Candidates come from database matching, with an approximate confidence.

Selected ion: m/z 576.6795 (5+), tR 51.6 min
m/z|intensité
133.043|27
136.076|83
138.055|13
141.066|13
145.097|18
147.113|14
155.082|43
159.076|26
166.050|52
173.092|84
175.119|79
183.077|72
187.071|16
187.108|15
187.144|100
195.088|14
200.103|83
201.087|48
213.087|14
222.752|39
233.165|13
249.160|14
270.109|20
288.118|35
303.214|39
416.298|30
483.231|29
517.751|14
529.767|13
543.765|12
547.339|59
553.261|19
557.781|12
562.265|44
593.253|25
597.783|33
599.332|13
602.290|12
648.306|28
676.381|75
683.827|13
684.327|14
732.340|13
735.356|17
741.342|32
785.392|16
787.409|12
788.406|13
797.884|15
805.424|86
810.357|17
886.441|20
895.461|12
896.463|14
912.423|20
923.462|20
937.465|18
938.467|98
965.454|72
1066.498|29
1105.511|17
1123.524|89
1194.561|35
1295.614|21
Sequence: AQAETGEIKGHYLN[Deamidated]ATAGTC[Carbamidomethyl]EEMIKR (0.98)
Elemental formula: C120H195N35O43S2; Monoisotopic mass: 2878.3589 Da; Share of listed intensity explained: 68%; Bond coverage: 15 of 25
Ion assignments: imm(C(cam)) at 133.043, imm(Y) at 136.076, int TG-H2O at 141.066, int AT-CO at 145.097, int AT-H2O at 155.082, int TG at 159.076, int AT at 173.092, y1 at 175.119, b2-NH3 at 183.077, int GE at 187.071, int GH at 195.088, b2 at 200.103, int AE at 201.087, int ETG-H2O at 270.109, int ETG at 288.118, y2 at 303.214, y3 at 416.298, y7²⁺ at 483.231, y4 at 547.339, y9²⁺ at 562.265, y10²⁺ at 597.783, y11²⁺ at 648.306, y5 at 676.381, y12²⁺ at 683.827, y12²⁺+i at 684.327, y13-H2O²⁺ at 732.340, y13²⁺ at 741.342, y6-H2O at 787.409, y6-H2O+i at 788.406, y14²⁺ at 797.884, y6 at 805.424, y7 at 965.454, y8 at 1066.498, y9 at 1123.524, y10 at 1194.561, y11 at 1295.614

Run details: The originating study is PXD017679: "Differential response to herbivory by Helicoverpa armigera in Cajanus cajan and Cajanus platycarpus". The sample was sourced from Cajanus cajan. Experimental condition: material: leaf. Proteolysis was carried out with trypsin. MS used: Q Exactive HF.